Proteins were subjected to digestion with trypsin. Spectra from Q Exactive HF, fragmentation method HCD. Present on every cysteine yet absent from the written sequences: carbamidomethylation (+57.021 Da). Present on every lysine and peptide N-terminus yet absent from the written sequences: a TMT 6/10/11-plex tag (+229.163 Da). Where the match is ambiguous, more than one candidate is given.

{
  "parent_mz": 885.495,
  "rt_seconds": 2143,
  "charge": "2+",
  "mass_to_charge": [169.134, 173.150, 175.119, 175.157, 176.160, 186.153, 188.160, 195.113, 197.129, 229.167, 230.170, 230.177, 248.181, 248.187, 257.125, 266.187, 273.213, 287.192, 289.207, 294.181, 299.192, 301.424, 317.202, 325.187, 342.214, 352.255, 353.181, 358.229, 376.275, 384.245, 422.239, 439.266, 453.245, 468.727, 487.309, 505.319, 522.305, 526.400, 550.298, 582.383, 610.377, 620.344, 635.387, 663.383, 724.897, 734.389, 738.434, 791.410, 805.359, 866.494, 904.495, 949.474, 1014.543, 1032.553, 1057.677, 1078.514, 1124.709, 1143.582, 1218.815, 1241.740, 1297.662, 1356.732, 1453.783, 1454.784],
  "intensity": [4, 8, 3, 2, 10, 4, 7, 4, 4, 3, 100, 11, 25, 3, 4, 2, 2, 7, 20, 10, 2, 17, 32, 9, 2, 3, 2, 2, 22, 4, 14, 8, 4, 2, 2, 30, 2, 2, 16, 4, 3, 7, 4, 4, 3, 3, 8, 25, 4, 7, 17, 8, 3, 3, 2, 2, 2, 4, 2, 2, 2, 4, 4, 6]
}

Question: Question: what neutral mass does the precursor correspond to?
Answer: By the relation M = (m/z − 1.00728) × 2, M is 1768.975 Da.

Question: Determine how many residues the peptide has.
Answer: The peptide is 12 residues long.

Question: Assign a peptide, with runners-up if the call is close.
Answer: SPPVQQIGNDEK
Confidence in the match: very high
Next best: n/a

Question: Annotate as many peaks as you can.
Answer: intact tag 230.17; b1+ 317.20; y2+ 505.32; y5+ 791.41; y1+ 376.28; a1+ 289.21; y6+ 904.50; internal PPVQQ 550.30; internal PPVQ 422.24; internal PPV 294.18; internal PVQ 325.19; b5+ 738.43; y3+ 620.34; b6+ 866.49; y11+ isotope 1454.78; internal PVQQ 453.25; y10+ 1356.73; internal PPVQQI 663.38; a4+ 582.38; y8-NH3+ 1143.58; y11+ 1453.78; y4+ 734.39; y7+ 1032.55; b4+ 610.38; y7-H2O+ 1014.54; y2-H2O+ 487.31